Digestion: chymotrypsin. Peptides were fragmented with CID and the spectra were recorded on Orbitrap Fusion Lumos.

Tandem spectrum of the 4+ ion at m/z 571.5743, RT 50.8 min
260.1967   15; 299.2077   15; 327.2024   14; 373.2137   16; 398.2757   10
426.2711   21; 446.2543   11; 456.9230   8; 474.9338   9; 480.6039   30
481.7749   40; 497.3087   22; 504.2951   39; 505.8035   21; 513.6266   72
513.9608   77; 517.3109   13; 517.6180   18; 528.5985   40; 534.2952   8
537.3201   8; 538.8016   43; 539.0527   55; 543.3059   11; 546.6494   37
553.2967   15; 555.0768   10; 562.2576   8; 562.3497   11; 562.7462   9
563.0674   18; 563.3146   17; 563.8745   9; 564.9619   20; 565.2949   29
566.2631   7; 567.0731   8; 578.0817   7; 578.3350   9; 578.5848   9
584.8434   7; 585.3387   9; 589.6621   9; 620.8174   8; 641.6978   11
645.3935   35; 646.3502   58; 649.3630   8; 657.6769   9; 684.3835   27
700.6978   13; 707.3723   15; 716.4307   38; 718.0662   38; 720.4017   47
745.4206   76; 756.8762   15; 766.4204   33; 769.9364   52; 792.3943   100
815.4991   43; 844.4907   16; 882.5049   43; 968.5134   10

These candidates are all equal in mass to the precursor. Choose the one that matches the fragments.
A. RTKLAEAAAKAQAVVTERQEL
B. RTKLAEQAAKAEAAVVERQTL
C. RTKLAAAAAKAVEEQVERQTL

Select B (RTKLAEQAAKAEAAVVERQTL). Matched b and y ions stand at 2 for A, 17 for B and 11 for C.

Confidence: 0.99
Assignments: y6^2 = 373.2137, b13^3 = 456.9230, b14^3 = 480.6039, b15^3 = 513.6266, b15^3+i = 513.9608, y4 = 517.3109, b16^3 = 546.6494, p-H2O^4 = 567.0731, b11^2 = 584.8434, b17^3 = 589.6621, b18^3 = 641.6978, y5 = 646.3502, b12^2 = 649.3630, b19^3 = 684.3835, b20^3 = 718.0662, b14^2 = 720.4017, y6 = 745.4206, b15^2 = 769.9364, y7 = 844.4907